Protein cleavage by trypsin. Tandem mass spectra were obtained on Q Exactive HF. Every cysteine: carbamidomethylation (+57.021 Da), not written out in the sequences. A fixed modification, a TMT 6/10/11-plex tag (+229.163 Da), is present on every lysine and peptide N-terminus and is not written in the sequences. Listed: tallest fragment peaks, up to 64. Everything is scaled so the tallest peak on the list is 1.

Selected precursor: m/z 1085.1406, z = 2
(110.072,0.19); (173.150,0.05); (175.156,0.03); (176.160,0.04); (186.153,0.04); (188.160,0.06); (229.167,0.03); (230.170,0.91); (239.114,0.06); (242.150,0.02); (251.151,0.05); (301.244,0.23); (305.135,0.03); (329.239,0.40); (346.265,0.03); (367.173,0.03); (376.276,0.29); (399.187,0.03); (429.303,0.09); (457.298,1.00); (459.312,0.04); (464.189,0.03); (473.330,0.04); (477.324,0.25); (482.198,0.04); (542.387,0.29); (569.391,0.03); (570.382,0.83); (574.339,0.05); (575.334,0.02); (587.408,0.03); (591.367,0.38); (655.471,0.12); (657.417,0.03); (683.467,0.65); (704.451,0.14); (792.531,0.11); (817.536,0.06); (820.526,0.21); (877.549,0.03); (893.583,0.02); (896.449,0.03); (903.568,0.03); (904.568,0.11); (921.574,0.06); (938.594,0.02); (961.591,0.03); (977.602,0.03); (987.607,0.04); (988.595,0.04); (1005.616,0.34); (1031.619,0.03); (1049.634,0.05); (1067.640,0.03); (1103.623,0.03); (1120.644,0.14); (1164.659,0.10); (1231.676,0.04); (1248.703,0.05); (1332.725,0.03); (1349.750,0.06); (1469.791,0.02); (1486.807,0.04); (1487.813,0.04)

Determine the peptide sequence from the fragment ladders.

From precursor m/z 1085.1406 and charge 2+, the neutral mass comes to 2168.267 Da.

Reading the y ions from the C-terminus, with water plus a proton (19.018) as the start:
y1 376.276: +357.258 = K(+229.16)
y2 477.324: +101.048 = T
y3 591.367: +114.043 = N
y4 704.451: +113.084 = L/I
y5 817.536: +113.085 = L/I
y6 904.568: +87.032 = S
y7 1005.616: +101.048 = T
y8 1120.644: +115.028 = perhaps D
y9 1248.703: +128.059 = Q
y10 1349.750: +101.047 = T
y11 1486.807: +137.057 = H
The gap from the last y ion to the whole peptide (MH+) is 682.47, which corresponds to an unread stretch

The b ions, taken from the N-terminus, build up from a proton (1.007):
b1 329.239: +328.232 = V with the terminal +229.16
b2 457.298: +128.059 = Q
b3 570.382: +113.084 = L/I
b4 683.467: +113.085 = L/I
b5 820.526: +137.059 = H
b6 921.574: +101.048 = T
b7 1049.634: +128.060 = Q
b8 1164.659: +115.025 = perhaps D

Putting the steps together: VQLLHTQ{115.025}TSLLNTK. This is not a full sequence. Each L may be isoleucine.

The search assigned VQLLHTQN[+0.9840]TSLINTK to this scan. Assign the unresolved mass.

- N[+0.9840]: calculated 115.027, observed 115.025
The whole peptide comes to 2168.257 Da, against 2168.267 measured.

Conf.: almost certain
What each peak is: 376.276 (y1); 477.324 (y2); 591.367 (y3); 704.451 (y4); 817.536 (y5); 904.568 (y6); 1005.616 (y7); 1120.644 (y8); 1248.703 (y9); 1349.750 (y10); 1486.807 (y11); 329.239 (b1); 457.298 (b2); 570.382 (b3); 683.467 (b4); 820.526 (b5); 921.574 (b6); 1049.634 (b7); 1164.659 (b8); 459.312 (y2-18); 574.339 (y3-17); 987.607 (y7-18); 988.595 (y7-17); 1103.623 (y8-17); 1231.676 (y9-17); 1332.725 (y10-17); 1469.791 (y11-17); 903.568 (b6-18); 1031.619 (b7-18); 301.244 (a1); 429.303 (a2); 542.387 (a3); 655.471 (a4); 792.531 (a5); 893.583 (a6); 239.114 (internal HT); 242.150 (internal QL); 251.151 (internal LH); 367.173 (internal HTQ); 482.198 (internal HTQN[+0.9840]); 110.072 (imm H); 230.170 (cleaved tag); 1487.813 (y11 13C)